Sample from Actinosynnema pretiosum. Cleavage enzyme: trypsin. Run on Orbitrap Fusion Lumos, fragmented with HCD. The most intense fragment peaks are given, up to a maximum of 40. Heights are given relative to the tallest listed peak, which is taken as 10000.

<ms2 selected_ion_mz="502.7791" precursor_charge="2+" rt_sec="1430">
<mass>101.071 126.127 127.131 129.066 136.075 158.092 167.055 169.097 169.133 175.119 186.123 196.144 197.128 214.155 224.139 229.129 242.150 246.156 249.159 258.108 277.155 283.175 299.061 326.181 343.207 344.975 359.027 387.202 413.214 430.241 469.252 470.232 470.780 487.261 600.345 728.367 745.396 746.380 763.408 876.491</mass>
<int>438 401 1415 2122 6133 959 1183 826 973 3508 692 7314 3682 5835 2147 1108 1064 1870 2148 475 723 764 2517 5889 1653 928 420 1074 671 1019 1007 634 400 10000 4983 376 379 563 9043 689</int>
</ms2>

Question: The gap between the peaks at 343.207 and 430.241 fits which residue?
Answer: The residue mass of serine (S) is 87.032, which matches the gap of 87.034.

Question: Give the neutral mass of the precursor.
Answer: The m/z less the proton mass (1.00728), all multiplied by 2, is 1003.544 Da.

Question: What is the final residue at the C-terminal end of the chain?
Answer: Arginine, written R.

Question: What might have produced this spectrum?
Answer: QIYIGSPAR
Est. probability: 99%
Not ruled out: none in contention

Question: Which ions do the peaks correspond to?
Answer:
175.119,y1
246.156,y2
343.207,y3
430.241,y4
487.261,y5
600.345,y6
763.408,y7
876.491,y8
242.150,b2
158.092,y1-NH3
229.129,y2-NH3
326.181,y3-NH3
413.214,y4-NH3
469.252,y5-H2O
470.232,y5-NH3
745.396,y7-H2O
746.380,y7-NH3
224.139,b2-H2O
387.202,b3-H2O
101.071,a1
214.155,a2
169.097,int PA
249.159,int IY-CO
277.155,int IY
136.075,imm(Y)

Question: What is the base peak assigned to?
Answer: m/z 487.261, ion y5, the last 5 residues (GSPAR), charge 1+.

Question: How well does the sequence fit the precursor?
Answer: The calculated m/z is 502.7798, so the error is -1.4 ppm.